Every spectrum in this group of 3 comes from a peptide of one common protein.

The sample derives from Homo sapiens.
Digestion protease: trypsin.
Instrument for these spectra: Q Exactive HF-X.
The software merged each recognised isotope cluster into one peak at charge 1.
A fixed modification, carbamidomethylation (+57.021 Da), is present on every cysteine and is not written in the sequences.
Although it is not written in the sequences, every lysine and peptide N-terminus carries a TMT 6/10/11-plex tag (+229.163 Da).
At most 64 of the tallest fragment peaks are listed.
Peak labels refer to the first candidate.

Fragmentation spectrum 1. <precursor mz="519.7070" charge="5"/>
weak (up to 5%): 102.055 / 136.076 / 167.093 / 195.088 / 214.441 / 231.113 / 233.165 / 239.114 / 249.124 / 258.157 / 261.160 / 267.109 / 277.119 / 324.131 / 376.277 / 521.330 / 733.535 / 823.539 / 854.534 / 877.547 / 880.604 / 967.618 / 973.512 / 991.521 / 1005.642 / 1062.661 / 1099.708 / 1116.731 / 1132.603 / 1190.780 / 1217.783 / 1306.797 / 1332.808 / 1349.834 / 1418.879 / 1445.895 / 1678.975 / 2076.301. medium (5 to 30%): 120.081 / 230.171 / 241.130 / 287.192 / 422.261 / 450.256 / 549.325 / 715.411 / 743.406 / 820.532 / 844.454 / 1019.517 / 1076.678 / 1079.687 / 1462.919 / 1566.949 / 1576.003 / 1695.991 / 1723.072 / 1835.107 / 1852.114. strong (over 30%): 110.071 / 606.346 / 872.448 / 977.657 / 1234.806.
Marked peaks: immonium E at 102.055 | immonium H at 110.071 | immonium F at 120.081 | immonium Y at 136.076 | int. GH-CO at 167.093 | int. GH at 195.088 | cleaved tag at 230.171 | int. FI-CO at 233.165 | int. HE-CO at 239.114 | int. EF-CO at 249.124 | int. TR at 258.157 | int. FI at 261.160 | int. HE at 267.109 | int. EF at 277.119 | b1 at 287.192 | int. GHE at 324.131 | y1 at 376.277 | a2 at 422.261 | b2 at 450.256 | a3 at 521.330 | b3 at 549.325 | b4 at 606.346 | a5 at 715.411 | y2 at 733.535 | b5 at 743.406 | a6 at 844.454 | b6 at 872.448 | y3 at 880.604 | y4 at 977.657 | a7 at 991.521 | b7 at 1019.517 | y5-NH3 at 1116.731 | b8 at 1132.603 | y6-NH3 at 1217.783 | y6 at 1234.806 | y7-NH3 at 1332.808 | y7 at 1349.834 | y8-NH3 at 1445.895 | y8 at 1462.919 | y9 at 1576.003 | y10 at 1723.072 | y11 at 1852.114
ID: GYVGHEFILDTRPFKK
Reliability: 99%

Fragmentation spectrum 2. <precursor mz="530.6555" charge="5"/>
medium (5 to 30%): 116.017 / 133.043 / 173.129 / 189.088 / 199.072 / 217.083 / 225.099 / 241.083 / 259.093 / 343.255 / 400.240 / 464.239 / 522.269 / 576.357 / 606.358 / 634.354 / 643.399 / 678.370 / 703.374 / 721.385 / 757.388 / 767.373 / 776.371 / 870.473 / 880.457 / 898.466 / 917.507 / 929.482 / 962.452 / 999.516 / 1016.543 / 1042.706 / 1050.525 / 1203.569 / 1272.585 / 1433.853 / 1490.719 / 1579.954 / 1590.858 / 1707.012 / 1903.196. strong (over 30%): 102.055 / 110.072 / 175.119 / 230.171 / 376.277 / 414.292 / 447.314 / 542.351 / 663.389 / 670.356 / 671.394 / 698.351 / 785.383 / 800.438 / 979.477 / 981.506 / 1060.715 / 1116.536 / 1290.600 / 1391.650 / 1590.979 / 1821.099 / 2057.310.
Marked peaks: immonium H at 110.072 | immonium C(cam) at 133.043 | y1 at 175.119 | cleaved tag at 230.171 | b2-CH4SO at 400.240 | b2 at 464.239 | y4 at 522.269 | b4-CH4SO at 634.354 | a4 at 670.356 | y5 at 678.370 | b4 at 698.351 | b5-CH4SO at 721.385 | a5 at 757.388 | b12^2+ at 767.373 | y6-NH3 at 776.371 | b5 at 785.383 | a6 at 870.473 | b6-H2O at 880.457 | b6 at 898.466 | y7-NH3 at 962.452 | y7 at 979.477 | b7-H2O at 981.506 | b7 at 999.516 | y8 at 1116.536 | y9 at 1203.569 | y10-H2O at 1272.585 | y10 at 1290.600 | y11 at 1391.650 | y12 at 1490.719
ID: M(+15.99)SPHSLTCVTSSHWDRPYSR
Reliability: 99%

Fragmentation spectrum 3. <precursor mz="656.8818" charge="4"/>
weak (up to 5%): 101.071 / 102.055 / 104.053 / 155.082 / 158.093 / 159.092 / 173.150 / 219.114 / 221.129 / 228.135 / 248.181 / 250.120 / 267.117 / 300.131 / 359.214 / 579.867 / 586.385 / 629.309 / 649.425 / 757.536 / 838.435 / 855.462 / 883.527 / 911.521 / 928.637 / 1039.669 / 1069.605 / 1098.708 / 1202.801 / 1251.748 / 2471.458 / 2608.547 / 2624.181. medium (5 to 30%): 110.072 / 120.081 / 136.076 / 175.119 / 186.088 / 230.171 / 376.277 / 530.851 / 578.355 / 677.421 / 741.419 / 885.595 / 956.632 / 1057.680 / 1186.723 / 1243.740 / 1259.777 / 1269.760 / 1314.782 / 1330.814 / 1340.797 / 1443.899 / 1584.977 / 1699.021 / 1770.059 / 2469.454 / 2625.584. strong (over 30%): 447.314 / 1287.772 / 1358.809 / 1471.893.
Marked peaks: immonium Q at 101.071 | immonium E at 102.055 | immonium M at 104.053 | immonium Y at 136.076 | int. NA-CO at 158.093 | int. NA at 186.088 | int. LN at 228.135 | cleaved tag at 230.171 | int. NAN at 300.131 | y1 at 376.277 | y2 at 447.314 | y3 at 578.355 | y4 at 741.419 | b3 at 757.536 | y5-NH3 at 838.435 | y5 at 855.462 | b4 at 885.595 | a5 at 928.637 | b5 at 956.632 | b6-H2O at 1039.669 | b6 at 1057.680 | b7 at 1186.723 | a8 at 1259.777 | b8-H2O at 1269.760 | b8 at 1287.772 | a9 at 1330.814 | b9-H2O at 1340.797 | b9 at 1358.809 | a10 at 1443.899 | b10 at 1471.893 | b11 at 1584.977 | b12 at 1699.021 | b13 at 1770.059
ID: GLKQATETAILNANYMAK
Reliability: 99%

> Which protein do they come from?
Glycine dehydrogenase (decarboxylating), mitochondrial (GLDC, P23378).

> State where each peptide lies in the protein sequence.
GLKQATETAILNANYMAK (825-842), GYVGHEFILDTRPFKK (857-872), MSPHSLTCVTSSHWDRPYSR (947-966).

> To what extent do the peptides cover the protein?
54 of the 1020 residues, or 5%.